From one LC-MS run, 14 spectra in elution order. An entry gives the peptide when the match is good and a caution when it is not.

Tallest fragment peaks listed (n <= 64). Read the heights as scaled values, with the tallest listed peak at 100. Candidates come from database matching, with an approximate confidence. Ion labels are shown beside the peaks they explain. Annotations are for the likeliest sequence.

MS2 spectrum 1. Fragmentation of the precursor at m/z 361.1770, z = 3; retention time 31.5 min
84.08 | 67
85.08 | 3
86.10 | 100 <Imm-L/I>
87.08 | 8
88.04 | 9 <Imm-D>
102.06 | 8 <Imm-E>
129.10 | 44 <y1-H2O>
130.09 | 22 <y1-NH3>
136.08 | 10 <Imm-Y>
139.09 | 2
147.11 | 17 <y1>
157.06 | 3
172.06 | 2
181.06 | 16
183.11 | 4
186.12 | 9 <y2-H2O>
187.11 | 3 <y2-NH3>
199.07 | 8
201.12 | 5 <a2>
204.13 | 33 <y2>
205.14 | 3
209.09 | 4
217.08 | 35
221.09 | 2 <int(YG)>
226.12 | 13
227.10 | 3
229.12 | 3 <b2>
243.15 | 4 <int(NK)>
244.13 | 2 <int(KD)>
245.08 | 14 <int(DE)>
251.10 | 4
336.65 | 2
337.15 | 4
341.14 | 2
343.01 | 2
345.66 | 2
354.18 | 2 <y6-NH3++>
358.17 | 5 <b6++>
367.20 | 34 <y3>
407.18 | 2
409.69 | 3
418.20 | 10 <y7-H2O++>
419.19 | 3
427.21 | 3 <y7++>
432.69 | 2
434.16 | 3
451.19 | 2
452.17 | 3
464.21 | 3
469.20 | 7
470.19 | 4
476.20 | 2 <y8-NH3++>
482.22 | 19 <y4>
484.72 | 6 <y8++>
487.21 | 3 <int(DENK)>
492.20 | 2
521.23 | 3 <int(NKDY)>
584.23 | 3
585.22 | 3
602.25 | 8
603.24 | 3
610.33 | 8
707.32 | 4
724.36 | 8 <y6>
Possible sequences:
1. IDENKDYGK (99%)
Theoretical neutral mass: 1080.5088 Da | Matched intensity: 60%

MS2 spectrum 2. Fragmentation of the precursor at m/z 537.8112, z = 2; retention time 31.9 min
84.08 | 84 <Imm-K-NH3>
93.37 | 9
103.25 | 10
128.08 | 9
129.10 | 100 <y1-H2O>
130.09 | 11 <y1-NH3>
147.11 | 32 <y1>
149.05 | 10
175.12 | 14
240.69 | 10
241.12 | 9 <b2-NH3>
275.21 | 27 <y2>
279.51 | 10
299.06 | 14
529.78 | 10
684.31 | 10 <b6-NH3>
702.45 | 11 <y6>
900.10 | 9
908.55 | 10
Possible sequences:
1. KEDTNLVKK (90%)
Theoretical neutral mass: 1073.6081 Da | Matched intensity: 71%

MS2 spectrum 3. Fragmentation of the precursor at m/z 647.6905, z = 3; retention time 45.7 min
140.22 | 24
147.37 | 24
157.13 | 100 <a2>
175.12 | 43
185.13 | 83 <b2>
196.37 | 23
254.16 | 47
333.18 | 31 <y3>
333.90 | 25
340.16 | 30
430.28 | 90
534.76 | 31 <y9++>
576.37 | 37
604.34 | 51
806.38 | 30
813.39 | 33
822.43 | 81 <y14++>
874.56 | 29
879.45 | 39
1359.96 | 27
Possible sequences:
1. ALLPRPPKPEHDEKGEK (90%)
Theoretical neutral mass: 1940.0480 Da | Matched intensity: 37%

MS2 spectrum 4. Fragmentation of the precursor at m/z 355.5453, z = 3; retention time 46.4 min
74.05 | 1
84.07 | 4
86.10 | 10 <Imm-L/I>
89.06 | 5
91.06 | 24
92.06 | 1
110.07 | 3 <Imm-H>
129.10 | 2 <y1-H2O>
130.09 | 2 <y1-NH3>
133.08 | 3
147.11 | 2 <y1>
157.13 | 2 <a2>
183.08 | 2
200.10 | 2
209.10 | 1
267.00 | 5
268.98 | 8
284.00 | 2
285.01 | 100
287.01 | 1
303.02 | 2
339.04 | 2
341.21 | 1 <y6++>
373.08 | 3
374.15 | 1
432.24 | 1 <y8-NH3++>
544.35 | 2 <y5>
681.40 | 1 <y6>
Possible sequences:
1. LAQAHGLNLK (90%)
Theoretical neutral mass: 1063.6138 Da | Matched intensity: 14%

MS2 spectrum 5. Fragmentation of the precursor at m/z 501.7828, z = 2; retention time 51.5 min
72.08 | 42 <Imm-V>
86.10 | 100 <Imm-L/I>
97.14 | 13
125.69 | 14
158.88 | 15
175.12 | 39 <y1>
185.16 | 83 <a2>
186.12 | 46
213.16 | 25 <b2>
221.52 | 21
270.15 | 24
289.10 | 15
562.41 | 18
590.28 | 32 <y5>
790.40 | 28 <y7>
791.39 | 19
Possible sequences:
1. IVSISVNDR (90%)
Theoretical neutral mass: 1001.5506 Da | Matched intensity: 65%

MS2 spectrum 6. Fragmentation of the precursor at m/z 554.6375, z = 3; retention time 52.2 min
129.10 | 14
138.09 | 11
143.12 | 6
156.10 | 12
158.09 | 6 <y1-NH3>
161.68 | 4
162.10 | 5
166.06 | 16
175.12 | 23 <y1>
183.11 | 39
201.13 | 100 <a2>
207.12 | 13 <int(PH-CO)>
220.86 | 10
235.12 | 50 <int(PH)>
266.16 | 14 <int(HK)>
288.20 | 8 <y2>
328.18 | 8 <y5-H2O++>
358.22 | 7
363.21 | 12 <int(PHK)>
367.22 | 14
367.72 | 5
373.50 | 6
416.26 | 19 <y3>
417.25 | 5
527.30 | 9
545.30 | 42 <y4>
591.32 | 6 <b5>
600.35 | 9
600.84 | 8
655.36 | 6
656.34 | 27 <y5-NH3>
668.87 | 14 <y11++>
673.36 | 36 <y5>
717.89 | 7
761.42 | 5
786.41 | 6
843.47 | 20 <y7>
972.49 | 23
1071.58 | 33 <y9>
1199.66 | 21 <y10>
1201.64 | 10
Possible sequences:
1. EVPHKVEGLQEQLR (99%)
Theoretical neutral mass: 1660.8897 Da | Matched intensity: 66%

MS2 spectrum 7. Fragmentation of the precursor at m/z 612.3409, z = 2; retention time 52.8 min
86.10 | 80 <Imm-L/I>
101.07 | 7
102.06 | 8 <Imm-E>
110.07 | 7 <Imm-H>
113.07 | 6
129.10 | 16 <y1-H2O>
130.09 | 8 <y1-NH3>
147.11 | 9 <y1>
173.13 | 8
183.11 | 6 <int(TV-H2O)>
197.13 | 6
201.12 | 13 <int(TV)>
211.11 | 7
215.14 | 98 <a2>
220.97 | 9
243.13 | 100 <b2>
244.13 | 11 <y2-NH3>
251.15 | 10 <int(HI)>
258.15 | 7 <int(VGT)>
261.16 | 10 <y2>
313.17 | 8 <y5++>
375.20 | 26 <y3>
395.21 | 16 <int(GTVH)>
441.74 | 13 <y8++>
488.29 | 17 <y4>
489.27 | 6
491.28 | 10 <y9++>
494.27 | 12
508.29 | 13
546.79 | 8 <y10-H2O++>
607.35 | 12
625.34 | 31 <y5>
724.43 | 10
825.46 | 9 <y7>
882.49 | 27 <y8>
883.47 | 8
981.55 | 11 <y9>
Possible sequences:
1. LEVGTVHINNK (99%)
Theoretical neutral mass: 1222.6670 Da | Matched intensity: 84%

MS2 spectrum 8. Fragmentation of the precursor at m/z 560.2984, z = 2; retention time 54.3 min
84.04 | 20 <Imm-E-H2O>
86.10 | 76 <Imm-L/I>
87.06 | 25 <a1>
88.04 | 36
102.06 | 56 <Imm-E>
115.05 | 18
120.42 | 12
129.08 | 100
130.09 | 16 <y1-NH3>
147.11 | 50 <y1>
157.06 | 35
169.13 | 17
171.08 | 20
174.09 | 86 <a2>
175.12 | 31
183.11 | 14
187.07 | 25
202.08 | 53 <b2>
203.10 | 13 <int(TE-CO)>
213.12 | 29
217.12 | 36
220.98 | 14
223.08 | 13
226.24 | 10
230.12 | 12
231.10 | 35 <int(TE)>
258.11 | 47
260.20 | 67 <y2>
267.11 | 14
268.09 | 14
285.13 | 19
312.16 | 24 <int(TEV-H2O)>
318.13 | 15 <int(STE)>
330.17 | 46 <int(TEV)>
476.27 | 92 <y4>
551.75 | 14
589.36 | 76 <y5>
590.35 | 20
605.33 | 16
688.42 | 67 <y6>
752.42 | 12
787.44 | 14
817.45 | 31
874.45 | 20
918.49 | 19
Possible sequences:
1. NSTEVISELK (99%)
Theoretical neutral mass: 1118.5819 Da | Matched intensity: 55%

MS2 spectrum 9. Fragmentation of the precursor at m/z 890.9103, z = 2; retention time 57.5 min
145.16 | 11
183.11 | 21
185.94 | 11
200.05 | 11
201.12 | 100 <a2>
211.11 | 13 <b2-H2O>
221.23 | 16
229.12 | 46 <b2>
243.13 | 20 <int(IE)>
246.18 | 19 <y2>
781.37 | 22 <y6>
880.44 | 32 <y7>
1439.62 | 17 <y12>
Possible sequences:
1. EVIEDDAEVNEYEVK (90%)
Theoretical neutral mass: 1779.8051 Da | Matched intensity: 79%

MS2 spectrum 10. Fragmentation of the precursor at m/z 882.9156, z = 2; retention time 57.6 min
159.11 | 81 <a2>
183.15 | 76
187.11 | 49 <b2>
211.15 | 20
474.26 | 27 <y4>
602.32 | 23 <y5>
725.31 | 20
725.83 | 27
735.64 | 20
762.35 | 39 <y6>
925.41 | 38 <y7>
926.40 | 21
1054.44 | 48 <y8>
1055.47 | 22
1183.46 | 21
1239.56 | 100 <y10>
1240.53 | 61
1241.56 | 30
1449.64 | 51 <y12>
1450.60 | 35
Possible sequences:
1. SVEPLGQEYC[Carbamidomethyl]QEVAR (90%)
Theoretical neutral mass: 1763.8148 Da | Matched intensity: 56%

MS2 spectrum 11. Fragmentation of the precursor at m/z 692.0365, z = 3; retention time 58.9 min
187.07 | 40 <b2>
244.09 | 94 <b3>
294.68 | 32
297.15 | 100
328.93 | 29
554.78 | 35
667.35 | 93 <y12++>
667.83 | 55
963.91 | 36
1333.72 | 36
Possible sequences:
1. ADGVIIATPEHNHTISASLK (60%)
2. other (40%)

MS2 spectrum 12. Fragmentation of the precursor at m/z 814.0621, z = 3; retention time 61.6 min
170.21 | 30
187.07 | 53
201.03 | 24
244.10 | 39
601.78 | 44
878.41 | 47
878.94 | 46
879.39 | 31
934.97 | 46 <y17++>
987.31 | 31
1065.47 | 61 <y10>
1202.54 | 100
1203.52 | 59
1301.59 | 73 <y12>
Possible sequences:
1. AAGENEIIQNVVHGSDSEESAKR (60%)
2. other (40%)

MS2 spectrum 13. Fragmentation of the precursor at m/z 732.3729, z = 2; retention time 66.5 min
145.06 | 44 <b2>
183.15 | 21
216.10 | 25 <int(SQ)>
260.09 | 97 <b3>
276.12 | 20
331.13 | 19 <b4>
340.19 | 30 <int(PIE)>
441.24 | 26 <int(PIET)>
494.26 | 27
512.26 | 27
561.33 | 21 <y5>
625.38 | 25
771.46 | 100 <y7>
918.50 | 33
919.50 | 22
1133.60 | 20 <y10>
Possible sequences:
1. SGDASQFPIETALK (90%)
Theoretical neutral mass: 1462.7304 Da | Matched intensity: 69%

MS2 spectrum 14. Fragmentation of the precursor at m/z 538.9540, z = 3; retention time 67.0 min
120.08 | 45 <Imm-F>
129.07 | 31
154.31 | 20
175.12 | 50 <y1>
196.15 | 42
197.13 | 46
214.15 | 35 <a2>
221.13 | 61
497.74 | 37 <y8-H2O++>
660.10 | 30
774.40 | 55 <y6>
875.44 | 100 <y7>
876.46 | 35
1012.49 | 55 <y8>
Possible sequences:
1. QITFIHTEELVER (90%)
Theoretical neutral mass: 1613.8413 Da | Matched intensity: 59%

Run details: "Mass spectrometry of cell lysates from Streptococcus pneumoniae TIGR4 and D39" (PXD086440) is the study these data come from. The study covers Streptococcus pneumoniae TIGR4 and Streptococcus pneumoniae D39. The protease used was trypsin. Spectra from Q Exactive HF.